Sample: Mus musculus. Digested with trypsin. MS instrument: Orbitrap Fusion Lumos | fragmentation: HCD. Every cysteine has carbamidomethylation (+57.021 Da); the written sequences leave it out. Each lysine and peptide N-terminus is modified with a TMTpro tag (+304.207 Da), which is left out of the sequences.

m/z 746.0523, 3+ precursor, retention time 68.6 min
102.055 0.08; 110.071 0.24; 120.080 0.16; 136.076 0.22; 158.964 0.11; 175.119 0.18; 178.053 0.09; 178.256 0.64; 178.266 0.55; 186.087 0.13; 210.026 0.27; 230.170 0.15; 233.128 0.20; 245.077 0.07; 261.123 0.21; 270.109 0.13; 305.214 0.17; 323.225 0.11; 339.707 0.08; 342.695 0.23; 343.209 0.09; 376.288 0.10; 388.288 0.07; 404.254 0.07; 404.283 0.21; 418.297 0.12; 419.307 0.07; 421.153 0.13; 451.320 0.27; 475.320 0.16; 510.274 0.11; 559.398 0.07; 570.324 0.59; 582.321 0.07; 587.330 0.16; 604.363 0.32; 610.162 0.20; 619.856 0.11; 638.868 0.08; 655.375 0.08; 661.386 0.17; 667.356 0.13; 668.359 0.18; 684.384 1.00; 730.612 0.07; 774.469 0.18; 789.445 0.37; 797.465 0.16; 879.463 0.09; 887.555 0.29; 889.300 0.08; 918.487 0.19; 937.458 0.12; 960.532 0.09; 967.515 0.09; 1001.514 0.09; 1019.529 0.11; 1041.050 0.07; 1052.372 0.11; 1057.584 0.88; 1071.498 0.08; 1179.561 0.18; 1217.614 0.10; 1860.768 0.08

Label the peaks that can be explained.
102.055 immonium E | 120.080 immonium F | 136.076 immonium Y | 175.119 y1 | 186.087 int. GQ | 233.128 int. PY-CO | 261.123 int. PY | 305.214 tag ion | 342.695 y6²⁺ | 343.209 y3 | 376.288 a1 | 404.283 b1 | 421.153 int. CPY | 475.320 b2 | 510.274 int. PPFPA | 587.330 y5 | 604.363 b3 | 661.386 b4 | 667.356 y6-NH3 | 684.384 y6 | 789.445 b5 | 797.465 y7 | 918.487 b6 | 960.532 y8 | 1001.514 b7-H2O | 1019.529 b7 | 1057.584 y9 | 1179.561 b8 | 1217.614 y10

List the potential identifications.
VAEGQETCPYLPPFPAR
P(correct): 99%

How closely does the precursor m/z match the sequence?
Theory gives m/z 746.0512; the error is then +1.4 ppm.

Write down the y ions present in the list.
y1, y3, y5, y6, y7, y8, y9 and y10.

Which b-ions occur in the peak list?
b1, b2, b3, b4, b5, b6, b7 and b8.

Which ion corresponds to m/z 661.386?
Ion: b4. m/z: 661.386. Corresponds to the first 4 residues (VAEG), charge 1+.